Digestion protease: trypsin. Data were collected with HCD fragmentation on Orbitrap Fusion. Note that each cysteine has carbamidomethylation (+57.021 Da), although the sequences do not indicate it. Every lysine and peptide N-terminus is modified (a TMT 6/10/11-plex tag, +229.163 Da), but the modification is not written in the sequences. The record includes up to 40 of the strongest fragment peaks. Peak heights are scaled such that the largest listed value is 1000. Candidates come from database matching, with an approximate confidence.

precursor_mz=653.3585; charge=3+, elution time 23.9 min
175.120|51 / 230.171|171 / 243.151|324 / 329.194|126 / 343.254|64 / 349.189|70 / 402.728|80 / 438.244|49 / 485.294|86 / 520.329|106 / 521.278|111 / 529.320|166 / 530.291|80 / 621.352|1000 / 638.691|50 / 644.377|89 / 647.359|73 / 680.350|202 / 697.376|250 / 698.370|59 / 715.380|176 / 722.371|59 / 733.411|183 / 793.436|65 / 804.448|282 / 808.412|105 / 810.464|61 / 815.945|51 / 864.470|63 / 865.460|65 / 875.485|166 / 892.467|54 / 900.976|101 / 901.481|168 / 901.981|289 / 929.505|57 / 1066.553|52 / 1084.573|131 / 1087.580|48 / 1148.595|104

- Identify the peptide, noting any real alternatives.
  LADFGAATTALPDRPGR (99%)

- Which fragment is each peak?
  175.120 = y1, 230.171 = whole tag, 243.151 = y4²⁺, 329.194 = y3, 343.254 = b1, 349.189 = y6²⁺, 485.294 = y4, 529.320 = b3, 647.359 = precursor-H2O³⁺, 680.350 = y6-NH3, 697.376 = y6, 715.380 = y14²⁺, 733.411 = b5, 793.436 = y7-NH3, 804.448 = b6, 808.412 = y16²⁺, 810.464 = y7, 864.470 = y8-NH3, 875.485 = b7, 892.467 = b16²⁺, 1066.553 = y10-NH3

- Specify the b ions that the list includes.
  b1, b3, b5, b6, b7 and b16.

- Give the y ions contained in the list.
  y1, y3, y4, y6, y7, y14 and y16.